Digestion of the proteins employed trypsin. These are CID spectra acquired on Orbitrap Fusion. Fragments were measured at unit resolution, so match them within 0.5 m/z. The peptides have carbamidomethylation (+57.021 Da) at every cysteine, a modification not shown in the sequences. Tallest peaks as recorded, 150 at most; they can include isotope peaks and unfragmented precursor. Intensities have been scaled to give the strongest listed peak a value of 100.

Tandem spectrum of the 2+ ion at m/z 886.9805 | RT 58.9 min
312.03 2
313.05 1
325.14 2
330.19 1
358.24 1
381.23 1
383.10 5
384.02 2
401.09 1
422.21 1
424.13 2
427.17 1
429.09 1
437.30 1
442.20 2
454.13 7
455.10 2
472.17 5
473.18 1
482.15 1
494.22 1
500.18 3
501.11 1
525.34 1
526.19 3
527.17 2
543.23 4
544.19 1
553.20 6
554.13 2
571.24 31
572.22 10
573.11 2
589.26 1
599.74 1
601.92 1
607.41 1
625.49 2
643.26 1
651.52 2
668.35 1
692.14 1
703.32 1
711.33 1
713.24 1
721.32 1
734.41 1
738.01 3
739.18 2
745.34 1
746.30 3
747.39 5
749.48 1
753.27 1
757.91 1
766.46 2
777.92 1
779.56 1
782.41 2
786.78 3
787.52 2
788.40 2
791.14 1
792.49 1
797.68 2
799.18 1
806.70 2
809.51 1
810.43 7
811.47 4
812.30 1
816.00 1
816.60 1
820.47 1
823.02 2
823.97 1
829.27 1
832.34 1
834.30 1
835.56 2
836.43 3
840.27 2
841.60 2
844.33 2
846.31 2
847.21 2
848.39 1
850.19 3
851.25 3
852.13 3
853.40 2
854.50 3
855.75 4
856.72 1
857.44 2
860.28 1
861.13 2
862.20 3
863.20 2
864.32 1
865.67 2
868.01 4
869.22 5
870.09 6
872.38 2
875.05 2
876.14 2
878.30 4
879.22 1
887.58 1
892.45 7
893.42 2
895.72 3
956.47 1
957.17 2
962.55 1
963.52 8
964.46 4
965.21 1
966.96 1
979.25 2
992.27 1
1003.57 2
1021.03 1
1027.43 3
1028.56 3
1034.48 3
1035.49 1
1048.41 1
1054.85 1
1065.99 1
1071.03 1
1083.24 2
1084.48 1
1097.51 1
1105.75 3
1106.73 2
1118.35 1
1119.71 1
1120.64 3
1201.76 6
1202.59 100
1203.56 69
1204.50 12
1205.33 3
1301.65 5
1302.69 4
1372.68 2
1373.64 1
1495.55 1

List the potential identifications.
EEAAAVPAAAPDDLALLK[+8.0142] (0.99)

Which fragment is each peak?
- 1202.59: y12
- 1203.56: y12 isotope
- 571.24: b6
- 572.22: b6 isotope
- 963.52: y9
- 892.45: y8
- 810.43: b9
- 454.13: b5-H2O
- 553.20: b6-H2O
- 472.17: b5
- 1301.65: y13
- 383.10: b4-H2O
- 811.47: b9 isotope
- 964.46: y9 isotope
- 543.23: a6
- 1302.69: y13 isotope
- 1034.48: y10
- 893.42: y8 isotope
- 554.13: b6-H2O isotope
- 651.52: y13^2
- 782.41: a9
- 1035.49: y10 isotope
- 473.18: b5 isotope

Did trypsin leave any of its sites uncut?
No missed cleavages.

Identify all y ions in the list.
y8, y9, y10, y12 and y13.

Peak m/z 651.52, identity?
The annotation at m/z 651.52 is y13^2, which stands for the last 13 residues (VPAAAPDDLALLK), charge 2+.